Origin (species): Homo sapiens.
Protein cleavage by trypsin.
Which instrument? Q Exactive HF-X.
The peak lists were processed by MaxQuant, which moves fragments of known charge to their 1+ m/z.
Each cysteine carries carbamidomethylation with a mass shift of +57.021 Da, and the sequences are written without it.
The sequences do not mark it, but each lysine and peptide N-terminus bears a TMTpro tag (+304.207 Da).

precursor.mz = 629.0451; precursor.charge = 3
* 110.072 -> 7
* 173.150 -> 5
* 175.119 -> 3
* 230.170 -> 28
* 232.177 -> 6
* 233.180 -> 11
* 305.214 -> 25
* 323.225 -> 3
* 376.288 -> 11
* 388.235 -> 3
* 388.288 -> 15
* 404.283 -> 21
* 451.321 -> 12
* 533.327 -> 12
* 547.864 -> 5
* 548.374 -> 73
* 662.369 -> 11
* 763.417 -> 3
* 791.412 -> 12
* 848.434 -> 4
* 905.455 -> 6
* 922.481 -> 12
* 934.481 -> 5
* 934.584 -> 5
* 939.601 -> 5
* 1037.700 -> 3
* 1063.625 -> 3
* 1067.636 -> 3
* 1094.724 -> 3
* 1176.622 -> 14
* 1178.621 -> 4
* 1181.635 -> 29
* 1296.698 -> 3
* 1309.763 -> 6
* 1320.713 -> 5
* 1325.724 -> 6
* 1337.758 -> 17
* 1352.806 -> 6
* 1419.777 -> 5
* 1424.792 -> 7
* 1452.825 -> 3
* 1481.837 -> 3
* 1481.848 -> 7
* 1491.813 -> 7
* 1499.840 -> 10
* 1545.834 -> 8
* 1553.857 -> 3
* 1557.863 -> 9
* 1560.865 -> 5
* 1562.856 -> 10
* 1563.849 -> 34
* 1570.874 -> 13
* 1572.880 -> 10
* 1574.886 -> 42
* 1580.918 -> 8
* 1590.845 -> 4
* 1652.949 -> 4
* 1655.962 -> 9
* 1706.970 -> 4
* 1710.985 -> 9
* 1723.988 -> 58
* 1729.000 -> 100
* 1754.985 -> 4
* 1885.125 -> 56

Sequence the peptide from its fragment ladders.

Neutral mass 1884.113 Da (precursor m/z 629.0451, 3+).

From the C-terminus, the y series, with water plus one proton (19.018) as its origin:
y1 451.321: +432.303 = K(+304.21)
y2 548.374: +97.053 = P
y4 1037.700: +489.326 = a gap that may be G + K(+304.21) (this step gives no order)
y5 1094.724: +57.024 = G
y7 1352.806: +258.082 = a gap consistent with E + E
y8 1481.848: +129.042 = E
Subtract the last y ion from the whole peptide (MH+): 403.27 = V with the terminal +304.21

b series read N-terminus first; origin at a proton (1.007):
b1 404.283: +403.276 = V with the terminal +304.21
b2 533.327: +129.044 = E
b3 662.369: +129.042 = E
b4 791.412: +129.043 = E
b5 848.434: +57.022 = G
b6 905.455: +57.021 = G
b7 1337.758: +432.303 = K(+304.21)
Gap from the last b ion to MH+ - H2O: 529.35 = a gap that may be K(+304.21) + P (this step gives no order)

Sequence matched: VEEEGGKPK (theoretical mass 1884.114 Da).

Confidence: 99%
Identified fragments: intact tag at 305.214, a(1) at 376.288, b(1) at 404.283, y(1) at 451.321, b(2) at 533.327, y(5)^2 at 547.864, y(2) at 548.374, b(3) at 662.369, a(4) at 763.417, b(4) at 791.412, b(5) at 848.434, b(6) at 905.455, y(4) at 1037.700, y(5) at 1094.724, a(7) at 1309.763, b(7) at 1337.758, y(7) at 1352.806, y(8) at 1481.848, parent at 1885.125